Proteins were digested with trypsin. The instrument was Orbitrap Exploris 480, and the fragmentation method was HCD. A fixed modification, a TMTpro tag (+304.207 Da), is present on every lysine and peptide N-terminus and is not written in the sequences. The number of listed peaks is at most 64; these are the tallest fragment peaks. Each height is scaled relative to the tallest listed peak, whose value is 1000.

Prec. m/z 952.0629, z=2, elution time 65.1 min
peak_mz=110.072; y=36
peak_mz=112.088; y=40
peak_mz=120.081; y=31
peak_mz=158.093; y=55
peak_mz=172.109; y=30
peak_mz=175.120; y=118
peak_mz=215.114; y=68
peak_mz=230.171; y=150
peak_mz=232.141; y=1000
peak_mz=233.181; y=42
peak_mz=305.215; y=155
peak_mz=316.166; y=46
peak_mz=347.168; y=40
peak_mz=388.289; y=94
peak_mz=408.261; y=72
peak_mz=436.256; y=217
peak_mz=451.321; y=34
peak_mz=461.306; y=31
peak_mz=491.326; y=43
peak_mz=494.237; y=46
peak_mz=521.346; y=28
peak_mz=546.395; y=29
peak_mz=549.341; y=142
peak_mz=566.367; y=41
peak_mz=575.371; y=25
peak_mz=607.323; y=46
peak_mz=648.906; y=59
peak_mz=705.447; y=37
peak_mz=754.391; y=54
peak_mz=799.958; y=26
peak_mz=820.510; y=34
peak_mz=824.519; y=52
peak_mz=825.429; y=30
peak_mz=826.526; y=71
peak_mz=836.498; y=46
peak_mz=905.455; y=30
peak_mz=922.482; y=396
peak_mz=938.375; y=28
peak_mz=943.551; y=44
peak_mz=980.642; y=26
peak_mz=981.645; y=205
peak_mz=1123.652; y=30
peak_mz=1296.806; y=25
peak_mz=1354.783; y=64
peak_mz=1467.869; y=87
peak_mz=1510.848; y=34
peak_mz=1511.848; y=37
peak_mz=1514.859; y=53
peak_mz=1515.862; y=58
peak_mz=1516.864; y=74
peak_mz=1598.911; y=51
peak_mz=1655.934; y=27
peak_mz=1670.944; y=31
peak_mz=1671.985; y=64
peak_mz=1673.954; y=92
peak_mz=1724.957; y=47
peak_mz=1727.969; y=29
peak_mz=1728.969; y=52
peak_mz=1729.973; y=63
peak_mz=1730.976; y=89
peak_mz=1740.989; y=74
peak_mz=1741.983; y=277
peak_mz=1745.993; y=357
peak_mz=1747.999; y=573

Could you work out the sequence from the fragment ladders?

Precursor m/z 952.0629, charge 2+, neutral mass 1902.111 Da.

y ladder, starting at 19.018 for water plus a proton, read from the C-terminus:
y1 175.120: +156.102 = R
y2 232.141: +57.021 = G
y3 347.168: +115.027 = D
y4 494.237: +147.069 = F
y5 607.323: +113.086 = L/I
y6 754.391: +147.068 = F
y7 825.429: +71.038 = A
y8 922.482: +97.053 = P
y9 1354.783: +432.301 = K(+304.21)
y10 1467.869: +113.086 = L/I
Gap from the last y ion to MH+: 435.25 = M with the terminal +304.21

b ladder from the N-terminus, baseline proton = 1.007:
b1 436.256: +435.249 = M with the terminal +304.21
b2 549.341: +113.085 = L/I
b3 981.645: +432.304 = K(+304.21)
b(n) 1296.806: +315.161 = residues left unassigned
b(n) 1671.985: +375.179 = residues left unassigned
From the last b ion to the whole peptide (MH+ - H2O): 213.12 = a gap consistent with G + R, or N + V

matched_peptide = MLKPAFIFDGR; calculated_mass = 1902.105 Da. The masses do not tell L from I, so that choice is not read from the ladders.

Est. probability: 99%
Fragment annotation:
- 112.088: imm. R-17
- 120.081: imm. F
- 158.093: y1-17
- 175.120: y1
- 215.114: y2-17
- 232.141: y2
- 305.215: intact tag
- 316.166: internal-PAF
- 347.168: y3
- 408.261: a1
- 436.256: b1
- 494.237: y4
- 521.346: a2
- 546.395: internal-LK
- 549.341: b2
- 566.367: b5-18^2+
- 575.371: b5^2+
- 607.323: y5
- 648.906: b6^2+
- 705.447: b7^2+
- 754.391: y6
- 825.429: y7
- 836.498: b9^2+
- 905.455: y8-17
- 922.482: y8
- 943.551: precursor-17^2+
- 981.645: b3
- 1296.806: b6
- 1354.783: y9
- 1467.869: y10
- 1671.985: b9